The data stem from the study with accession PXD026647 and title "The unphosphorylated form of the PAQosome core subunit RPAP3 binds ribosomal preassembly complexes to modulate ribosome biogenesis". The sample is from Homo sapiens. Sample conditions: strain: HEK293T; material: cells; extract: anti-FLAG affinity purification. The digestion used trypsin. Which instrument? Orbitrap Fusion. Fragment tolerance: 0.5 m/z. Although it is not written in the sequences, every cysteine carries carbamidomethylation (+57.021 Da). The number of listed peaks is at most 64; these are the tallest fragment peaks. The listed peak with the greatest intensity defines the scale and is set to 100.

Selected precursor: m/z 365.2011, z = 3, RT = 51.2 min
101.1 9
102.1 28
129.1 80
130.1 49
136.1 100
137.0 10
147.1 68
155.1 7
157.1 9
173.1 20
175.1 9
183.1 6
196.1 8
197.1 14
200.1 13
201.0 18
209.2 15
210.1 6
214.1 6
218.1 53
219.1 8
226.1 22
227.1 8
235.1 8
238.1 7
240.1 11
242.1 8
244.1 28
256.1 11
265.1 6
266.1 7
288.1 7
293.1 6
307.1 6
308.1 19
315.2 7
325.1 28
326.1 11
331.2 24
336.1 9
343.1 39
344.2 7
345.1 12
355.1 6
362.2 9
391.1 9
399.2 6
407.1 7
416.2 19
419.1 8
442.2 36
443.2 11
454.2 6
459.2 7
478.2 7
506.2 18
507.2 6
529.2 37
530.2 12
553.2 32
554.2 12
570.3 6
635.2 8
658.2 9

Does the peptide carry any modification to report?
No, nothing to report.

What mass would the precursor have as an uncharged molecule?
(m/z − 1.00728) × 3 = 1092.581 Da.

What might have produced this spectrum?
DKVYEQLAK
Chance of being right: 99%

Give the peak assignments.
imm(Y) at 136.1, y1-H2O at 129.1, y1 at 147.1, y2 at 218.1, b3 at 343.1, b3-H2O at 325.1, b2 at 244.1, y3 at 331.2, b2-H2O at 226.1, y2-NH3 at 201.0, b4 at 506.2, y2-H2O at 200.1, b5 at 635.2, y4 at 459.2, a3 at 315.2, y5-H2O at 570.3, b4 iso1 at 507.2

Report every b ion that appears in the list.
b2, b3, b4 and b5.

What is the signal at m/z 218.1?
For m/z 218.1, the assignment is y2: the last 2 residues (AK), charge 1+.